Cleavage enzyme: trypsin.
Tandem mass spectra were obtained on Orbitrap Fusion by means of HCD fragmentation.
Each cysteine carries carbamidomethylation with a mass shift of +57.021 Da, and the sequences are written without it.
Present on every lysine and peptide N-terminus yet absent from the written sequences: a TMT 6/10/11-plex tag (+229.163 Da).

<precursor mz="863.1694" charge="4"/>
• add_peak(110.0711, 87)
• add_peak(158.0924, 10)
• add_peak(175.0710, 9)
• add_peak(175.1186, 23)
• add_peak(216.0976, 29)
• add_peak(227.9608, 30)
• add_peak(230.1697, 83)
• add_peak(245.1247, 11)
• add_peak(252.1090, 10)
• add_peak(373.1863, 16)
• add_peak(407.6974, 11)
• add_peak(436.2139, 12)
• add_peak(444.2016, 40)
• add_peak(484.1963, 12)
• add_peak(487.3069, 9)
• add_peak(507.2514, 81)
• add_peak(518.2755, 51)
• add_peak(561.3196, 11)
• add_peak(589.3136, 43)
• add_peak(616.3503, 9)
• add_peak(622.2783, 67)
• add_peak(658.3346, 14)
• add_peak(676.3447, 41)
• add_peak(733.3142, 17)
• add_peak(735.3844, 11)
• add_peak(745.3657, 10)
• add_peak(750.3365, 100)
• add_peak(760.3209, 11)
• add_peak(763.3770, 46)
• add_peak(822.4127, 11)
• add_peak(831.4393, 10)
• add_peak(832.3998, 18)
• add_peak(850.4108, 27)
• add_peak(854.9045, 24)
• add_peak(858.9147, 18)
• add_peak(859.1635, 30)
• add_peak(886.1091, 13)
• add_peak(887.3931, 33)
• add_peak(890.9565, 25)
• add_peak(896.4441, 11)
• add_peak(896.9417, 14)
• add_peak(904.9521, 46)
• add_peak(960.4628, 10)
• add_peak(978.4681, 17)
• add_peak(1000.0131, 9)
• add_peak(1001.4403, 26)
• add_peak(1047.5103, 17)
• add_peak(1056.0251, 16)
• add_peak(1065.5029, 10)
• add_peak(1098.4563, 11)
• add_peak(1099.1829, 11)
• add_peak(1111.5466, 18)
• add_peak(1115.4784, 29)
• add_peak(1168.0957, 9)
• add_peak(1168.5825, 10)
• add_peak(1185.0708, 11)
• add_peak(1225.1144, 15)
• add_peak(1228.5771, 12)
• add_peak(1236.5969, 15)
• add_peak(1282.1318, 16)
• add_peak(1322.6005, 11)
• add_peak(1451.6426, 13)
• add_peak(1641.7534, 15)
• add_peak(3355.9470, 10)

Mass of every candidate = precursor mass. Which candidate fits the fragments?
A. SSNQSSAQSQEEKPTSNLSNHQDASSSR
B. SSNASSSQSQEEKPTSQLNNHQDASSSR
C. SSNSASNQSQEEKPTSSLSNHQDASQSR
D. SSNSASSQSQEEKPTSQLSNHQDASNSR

Candidate B. Matching the b and y ions to the spectrum gives 11 for A, 27 for B, 5 for C and 19 for D.

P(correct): 0.99
Fragment annotation:
ion	m/z
y7	750.3365
H immonium	110.0711
cleaved tag	230.1697
y5	507.2514
y6	622.2783
b3	518.2755
b6	763.3770
b13²⁺	904.9521
b4	589.3136
b5	676.3447
y8²⁺	444.2016
y8	887.3931
precursor-NH3⁴⁺ iso1	859.1635
internal SQ	216.0976
y10	1115.4784
b7	850.4108
y9	1001.4403
y1	175.1186
b7-H2O	832.3998
precursor-NH3⁴⁺	858.9147
b17²⁺	1111.5466
b16²⁺	1047.5103
y7-NH3	733.3142
b8	978.4681
b20²⁺	1282.1318
y17-NH3²⁺	1056.0251
y20²⁺	1236.5969
y15	1641.7534
b19²⁺	1225.1144
b5-H2O	658.3346
b12	1451.6426
y4	436.2139
a6	735.3844
a7	822.4127
y10-NH3	1098.4563
y2-NH3	245.1247
a4	561.3196
b11	1322.6005
b9	1065.5029
internal NH	252.1090
y1-NH3	158.0924
b6-H2O	745.3657
b8-H2O	960.4628
internal SS	175.0710
internal EK	487.3069
b18²⁺	1168.0957
y16²⁺	1000.0131
internal EEK	616.3503